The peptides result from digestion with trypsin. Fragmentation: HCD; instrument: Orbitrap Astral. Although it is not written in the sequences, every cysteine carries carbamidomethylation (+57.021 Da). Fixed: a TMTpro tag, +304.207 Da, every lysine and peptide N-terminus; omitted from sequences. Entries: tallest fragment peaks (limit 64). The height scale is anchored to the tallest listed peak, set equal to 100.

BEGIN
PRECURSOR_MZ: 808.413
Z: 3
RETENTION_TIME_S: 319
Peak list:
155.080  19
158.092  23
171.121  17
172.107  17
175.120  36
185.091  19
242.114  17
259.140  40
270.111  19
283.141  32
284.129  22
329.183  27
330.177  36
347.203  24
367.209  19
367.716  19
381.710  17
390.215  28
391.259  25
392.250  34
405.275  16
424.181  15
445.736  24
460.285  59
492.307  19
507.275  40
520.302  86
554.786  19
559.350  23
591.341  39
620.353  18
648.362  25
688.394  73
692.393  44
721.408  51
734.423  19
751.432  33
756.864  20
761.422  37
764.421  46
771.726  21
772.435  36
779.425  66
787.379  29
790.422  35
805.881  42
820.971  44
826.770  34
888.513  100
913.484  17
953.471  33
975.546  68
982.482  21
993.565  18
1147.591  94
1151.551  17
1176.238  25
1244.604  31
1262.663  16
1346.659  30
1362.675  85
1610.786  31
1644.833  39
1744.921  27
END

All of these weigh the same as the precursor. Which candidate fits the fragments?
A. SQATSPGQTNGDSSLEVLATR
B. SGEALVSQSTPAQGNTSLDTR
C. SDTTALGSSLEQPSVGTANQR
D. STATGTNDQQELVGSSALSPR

Option A.

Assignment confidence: 0.99
Annotation: y8 888.513, y11 1147.591, b2 520.302, y13 1362.675, y6 688.394, y9 975.546, b5 779.425, y4 460.285, b4 692.393, y2-NH3 259.140, y16 1644.833, b3 591.341, b5-H2O 761.422, y3-NH3 330.177, y1 175.120, b1 392.250, internal-PGQ 283.141, y12-NH3 1244.604, y3 347.203, y1-NH3 158.092, y5 559.350, internal-SP 185.091, a2 492.307, internal-PG 155.080, internal-SPG 242.114